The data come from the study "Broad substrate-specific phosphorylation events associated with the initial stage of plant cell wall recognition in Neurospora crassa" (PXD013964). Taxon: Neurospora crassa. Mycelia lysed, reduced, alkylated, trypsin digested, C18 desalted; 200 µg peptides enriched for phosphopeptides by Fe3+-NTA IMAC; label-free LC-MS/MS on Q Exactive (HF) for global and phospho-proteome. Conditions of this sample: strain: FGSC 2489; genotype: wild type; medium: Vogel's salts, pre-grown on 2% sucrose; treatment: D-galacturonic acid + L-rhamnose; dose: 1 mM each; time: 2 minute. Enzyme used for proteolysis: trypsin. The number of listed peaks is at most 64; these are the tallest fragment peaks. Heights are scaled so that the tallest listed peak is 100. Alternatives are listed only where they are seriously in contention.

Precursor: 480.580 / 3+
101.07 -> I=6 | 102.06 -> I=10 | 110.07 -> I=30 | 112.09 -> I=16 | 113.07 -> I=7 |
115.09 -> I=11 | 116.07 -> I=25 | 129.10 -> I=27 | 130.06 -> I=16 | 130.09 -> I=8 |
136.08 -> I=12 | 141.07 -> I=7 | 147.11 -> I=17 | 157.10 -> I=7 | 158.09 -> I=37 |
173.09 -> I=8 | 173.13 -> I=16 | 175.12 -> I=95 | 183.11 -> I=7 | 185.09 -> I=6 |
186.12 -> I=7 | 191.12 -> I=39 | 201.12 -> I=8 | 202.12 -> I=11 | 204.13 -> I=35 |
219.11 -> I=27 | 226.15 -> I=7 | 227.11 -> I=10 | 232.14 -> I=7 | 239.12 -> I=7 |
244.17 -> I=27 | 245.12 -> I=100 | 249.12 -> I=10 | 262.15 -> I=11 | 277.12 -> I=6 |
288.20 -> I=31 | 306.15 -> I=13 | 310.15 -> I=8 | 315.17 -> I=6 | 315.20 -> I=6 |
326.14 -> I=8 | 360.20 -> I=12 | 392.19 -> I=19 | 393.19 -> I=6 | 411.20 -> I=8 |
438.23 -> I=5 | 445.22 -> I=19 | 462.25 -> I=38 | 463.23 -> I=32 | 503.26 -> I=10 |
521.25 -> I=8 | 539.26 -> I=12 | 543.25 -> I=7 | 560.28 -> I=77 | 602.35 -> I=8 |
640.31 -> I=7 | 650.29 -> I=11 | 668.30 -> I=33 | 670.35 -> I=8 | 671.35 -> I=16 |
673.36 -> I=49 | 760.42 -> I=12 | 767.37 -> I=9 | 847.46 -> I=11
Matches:
- ATHTQEVLGE(+14.02)QGR (90%)
Intensity explained: 40%
Bonds covered: 11 of 12
Protein: 40S ribosomal protein S3 (crp-10, Q7RV52)
Protein positions: 55-67
Precursor neutral mass: 1438.718 Da
Order not shown by the fragments: A1-T2
Labelled peaks:
  101.07 immonium Q
  102.06 immonium E
  110.07 immonium H
  112.09 immonium R-NH3
  158.09 y1-NH3
  173.09 b2
  175.12 y1
  232.14 y2
  310.15 b3
  326.14 b6-NH3 2+
  360.20 y3
  393.19 b4-H2O
  411.20 b4
  503.26 y4
  521.25 b5-H2O
  539.26 b5
  543.25 y5-NH3
  560.28 y5
  640.31 a6
  650.29 b6-H2O
  668.30 b6
  673.36 y6
  767.37 b7